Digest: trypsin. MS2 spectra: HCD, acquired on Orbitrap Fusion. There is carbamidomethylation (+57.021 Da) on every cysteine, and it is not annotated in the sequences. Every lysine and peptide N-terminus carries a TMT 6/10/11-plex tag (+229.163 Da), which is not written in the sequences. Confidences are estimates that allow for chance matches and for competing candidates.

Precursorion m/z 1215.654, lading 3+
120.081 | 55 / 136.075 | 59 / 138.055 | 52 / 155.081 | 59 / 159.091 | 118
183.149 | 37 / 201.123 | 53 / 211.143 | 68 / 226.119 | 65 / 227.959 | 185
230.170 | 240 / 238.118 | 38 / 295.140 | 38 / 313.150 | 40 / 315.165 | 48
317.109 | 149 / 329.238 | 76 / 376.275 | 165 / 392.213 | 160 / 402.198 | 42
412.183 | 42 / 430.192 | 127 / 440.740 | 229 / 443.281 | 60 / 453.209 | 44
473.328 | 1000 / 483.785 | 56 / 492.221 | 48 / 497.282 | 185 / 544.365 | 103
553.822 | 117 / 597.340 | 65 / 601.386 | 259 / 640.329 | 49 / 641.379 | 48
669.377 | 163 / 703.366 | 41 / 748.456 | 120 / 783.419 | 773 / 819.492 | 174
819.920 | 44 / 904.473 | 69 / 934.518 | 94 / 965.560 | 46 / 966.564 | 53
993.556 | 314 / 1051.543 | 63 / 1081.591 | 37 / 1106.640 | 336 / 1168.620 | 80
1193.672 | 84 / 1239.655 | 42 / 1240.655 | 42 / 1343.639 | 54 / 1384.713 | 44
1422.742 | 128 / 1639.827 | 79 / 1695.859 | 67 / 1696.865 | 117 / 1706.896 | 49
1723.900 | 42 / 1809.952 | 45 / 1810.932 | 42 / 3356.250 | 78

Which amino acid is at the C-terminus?
K = lysine.

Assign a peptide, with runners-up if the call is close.
VGGPENPLLSGGDLSTIIGPGTGSASFDAFGAPK, 0.90

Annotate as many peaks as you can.
- imm. F, 120.081
- internal-GP, 155.081
- internal-PL-CO, 183.149
- internal-LS, 201.123
- internal-PL, 211.143
- internal-GAP, 226.119
- whole tag, 230.170
- internal-GPGT, 313.150
- internal-LSGG, 315.165
- internal-SGGD, 317.109
- b1+, 329.238
- y1+, 376.275
- b3+, 443.281
- y2+, 473.328
- y3+, 544.365
- y4+, 601.386
- a5+, 641.379
- b5+, 669.377
- y5+, 748.456
- b6+, 783.419
- y6+, 819.492
- y15++, 819.920
- y7+, 934.518
- a8+, 965.560
- a8+ 13C, 966.564
- b8+, 993.556
- y8+, 1081.591
- b9+, 1106.640
- y9+, 1168.620
- b10+, 1193.672
- y10+, 1239.655
- y10+ 13C, 1240.655
- b13+, 1422.742
- y16+, 1695.859
- y16+ 13C, 1696.865
- b16+, 1723.900

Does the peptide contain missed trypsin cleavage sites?
No.